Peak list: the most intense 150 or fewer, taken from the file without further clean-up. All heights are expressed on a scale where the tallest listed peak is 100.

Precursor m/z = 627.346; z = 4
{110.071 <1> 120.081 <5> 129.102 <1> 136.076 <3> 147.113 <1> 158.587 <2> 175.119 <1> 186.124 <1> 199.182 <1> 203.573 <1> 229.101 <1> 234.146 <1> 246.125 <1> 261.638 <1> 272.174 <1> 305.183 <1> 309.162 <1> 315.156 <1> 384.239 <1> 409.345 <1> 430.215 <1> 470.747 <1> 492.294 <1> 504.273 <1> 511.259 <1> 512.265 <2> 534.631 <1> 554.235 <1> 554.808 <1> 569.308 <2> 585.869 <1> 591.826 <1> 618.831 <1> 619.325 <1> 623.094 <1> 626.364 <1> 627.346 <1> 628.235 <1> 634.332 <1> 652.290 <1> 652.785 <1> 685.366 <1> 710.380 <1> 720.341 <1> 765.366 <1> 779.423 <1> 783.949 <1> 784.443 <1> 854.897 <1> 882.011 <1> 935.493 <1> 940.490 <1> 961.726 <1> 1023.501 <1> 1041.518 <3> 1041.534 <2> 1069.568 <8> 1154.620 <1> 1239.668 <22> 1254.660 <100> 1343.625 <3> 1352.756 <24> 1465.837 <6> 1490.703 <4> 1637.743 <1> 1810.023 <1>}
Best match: NLRLEGQETLLGLPPRVDAEASK [60%]
Observed mass: 2505.355 Da
Identified fragments: y1-H2O (129.10), y1 (147.11), y2 (234.15), y3 (305.18), b3 (384.24), b8++ (470.75), b9-H2O++ (512.27), y11++ (591.83), p-NH3++++ (623.09), p++++ (627.35), y15++ (783.95), b8 (940.49), b9 (1041.53), y10 (1069.57), b10 (1154.62), y12 (1239.67), y13 (1352.76), y14 (1465.84)

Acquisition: Biological source: Homo sapiens. DSP-crosslinked HCT116 lysates; antibody pull-down on protein G magnetic beads, on-column trypsin digestion, C18 StageTips; 50 cm PepMap column, 140 min gradient, Q Exactive Plus, data-dependent top-10 HCD; MaxQuant/Andromeda peak lists. The sample: strain: HCT116; material: cells; treatment: DSP crosslinking; extract: immunoprecipitation, on-bead tryptic digest. The peptides come from proteins digested with trypsin. Instrument | Q Exactive Plus. Where isotope peaks gave a fragment's charge, it was converted to its singly charged m/z.